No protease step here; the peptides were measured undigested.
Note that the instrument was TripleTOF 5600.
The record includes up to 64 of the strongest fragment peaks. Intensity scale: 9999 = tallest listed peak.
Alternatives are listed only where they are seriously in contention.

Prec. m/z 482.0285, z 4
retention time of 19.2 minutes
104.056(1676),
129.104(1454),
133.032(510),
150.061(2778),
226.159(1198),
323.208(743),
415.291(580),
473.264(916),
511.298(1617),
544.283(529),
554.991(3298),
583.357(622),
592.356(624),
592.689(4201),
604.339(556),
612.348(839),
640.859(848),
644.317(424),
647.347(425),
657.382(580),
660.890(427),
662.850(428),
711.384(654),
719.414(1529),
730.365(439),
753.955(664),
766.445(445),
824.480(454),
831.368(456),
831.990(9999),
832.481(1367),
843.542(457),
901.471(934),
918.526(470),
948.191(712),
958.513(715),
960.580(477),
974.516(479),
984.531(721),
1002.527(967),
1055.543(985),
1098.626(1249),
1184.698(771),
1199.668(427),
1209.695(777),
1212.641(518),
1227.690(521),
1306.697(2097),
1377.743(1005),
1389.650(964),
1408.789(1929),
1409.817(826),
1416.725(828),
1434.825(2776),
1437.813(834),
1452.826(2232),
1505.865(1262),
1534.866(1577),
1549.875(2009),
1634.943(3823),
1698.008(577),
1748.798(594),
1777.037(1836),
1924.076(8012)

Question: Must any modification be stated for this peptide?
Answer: The answer is no.

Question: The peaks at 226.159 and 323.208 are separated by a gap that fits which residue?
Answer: The distance between the peaks is 97.049, which fits the residue mass of proline (P), 97.053.

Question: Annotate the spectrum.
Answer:
mz,ion
150.061,y1
226.159,b2
323.208,b3
554.991,b15+++
592.689,b16+++
640.859,b11++
766.445,b14-H2O++
831.990,b15++
1377.743,y12
1434.825,b13-H2O
1452.826,b13
1549.875,b14

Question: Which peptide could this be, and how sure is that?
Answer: KPPKPVSKMRMATPLLM (prob. 0.99)

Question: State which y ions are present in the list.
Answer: y1 and y12.